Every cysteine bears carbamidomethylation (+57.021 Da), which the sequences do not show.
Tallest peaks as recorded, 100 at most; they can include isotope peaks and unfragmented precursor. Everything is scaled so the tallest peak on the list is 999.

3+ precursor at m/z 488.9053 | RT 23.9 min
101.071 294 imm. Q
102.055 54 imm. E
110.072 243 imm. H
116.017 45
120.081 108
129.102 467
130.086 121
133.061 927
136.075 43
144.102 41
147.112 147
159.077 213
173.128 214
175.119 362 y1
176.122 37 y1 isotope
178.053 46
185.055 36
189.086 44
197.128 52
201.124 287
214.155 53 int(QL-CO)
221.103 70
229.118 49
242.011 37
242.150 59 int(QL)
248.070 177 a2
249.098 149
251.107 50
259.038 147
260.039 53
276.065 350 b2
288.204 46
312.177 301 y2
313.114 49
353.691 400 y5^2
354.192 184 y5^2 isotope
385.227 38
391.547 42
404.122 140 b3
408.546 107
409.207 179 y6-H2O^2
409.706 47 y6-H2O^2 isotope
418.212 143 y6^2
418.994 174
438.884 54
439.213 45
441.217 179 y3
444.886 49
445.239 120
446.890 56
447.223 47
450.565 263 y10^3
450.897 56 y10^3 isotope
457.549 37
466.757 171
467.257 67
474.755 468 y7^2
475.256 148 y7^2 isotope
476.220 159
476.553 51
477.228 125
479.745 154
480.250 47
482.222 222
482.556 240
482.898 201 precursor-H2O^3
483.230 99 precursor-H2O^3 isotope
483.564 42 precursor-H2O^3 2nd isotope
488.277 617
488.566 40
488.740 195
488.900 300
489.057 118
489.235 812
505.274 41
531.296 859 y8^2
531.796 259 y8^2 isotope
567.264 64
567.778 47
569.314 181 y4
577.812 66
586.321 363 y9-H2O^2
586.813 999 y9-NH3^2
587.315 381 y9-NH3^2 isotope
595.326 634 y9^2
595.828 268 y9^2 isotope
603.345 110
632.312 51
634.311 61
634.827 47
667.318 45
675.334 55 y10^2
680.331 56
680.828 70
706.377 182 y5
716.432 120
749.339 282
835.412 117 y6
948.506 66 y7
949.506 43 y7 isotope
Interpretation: DCQLLEHKEHR (confident)
Modified residues: only the fixed ones
Theoretical neutral mass: 1463.6939 Da
Error: +0.1 ppm
Bonds covered: 10 of 10
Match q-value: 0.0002
Neutral mass: 1463.694 Da
Order not shown by the fragments: none

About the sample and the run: Source organism: Homo sapiens. The sample: strain: HEK293T; material: cells; genotype: FLAG-KAP1 overexpression. Enzyme used for proteolysis: trypsin. Instrument = Q Exactive; fragmentation = HCD.